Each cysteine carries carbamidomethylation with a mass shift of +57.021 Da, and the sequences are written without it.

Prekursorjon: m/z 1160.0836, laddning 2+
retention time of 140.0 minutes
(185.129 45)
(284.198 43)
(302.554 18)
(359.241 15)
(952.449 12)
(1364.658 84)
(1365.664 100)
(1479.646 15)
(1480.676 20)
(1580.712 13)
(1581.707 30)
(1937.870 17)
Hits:
* ALVVGADLTDPESVAEMFDAIR: 0.90
PTMs: none; Calculated mass: 2318.1464 Da; Backbone bonds with an ion: 5 of 21; Order not fixed by the main ion series: A1-L2, V4-D10, P11-V14, A15-D19, A20-R22
Labelled peaks:
(185.129 45) b2
(284.198 43) b3
(302.554 18) unassigned
(359.241 15) y3
(952.449 12) y8
(1364.658 84) y12
(1365.664 100) y12 M+1
(1479.646 15) unassigned
(1480.676 20) unassigned
(1580.712 13) unassigned
(1581.707 30) unassigned
(1937.870 17) unassigned

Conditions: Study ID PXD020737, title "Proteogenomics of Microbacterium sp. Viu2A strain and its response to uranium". Sample: Microbacterium sp. Shotgun proteomics of the bacterium Microbacterium sp. Viu2A exposed to 10 µM uranyl nitrate versus an unexposed control. Cells were sampled 30 min, 4 h and 24 h after exposure, and proteins were identified against a database derived from the strain's complete genome. Proteins separated briefly by SDS-PAGE, excised as polyacrylamide bands, trypsin-digested; peptides analysed by nanoLC-MS/MS on a Q Exactive HF with a 180-min gradient. Enzyme: trypsin. Acquisition instrument: Q Exactive HF.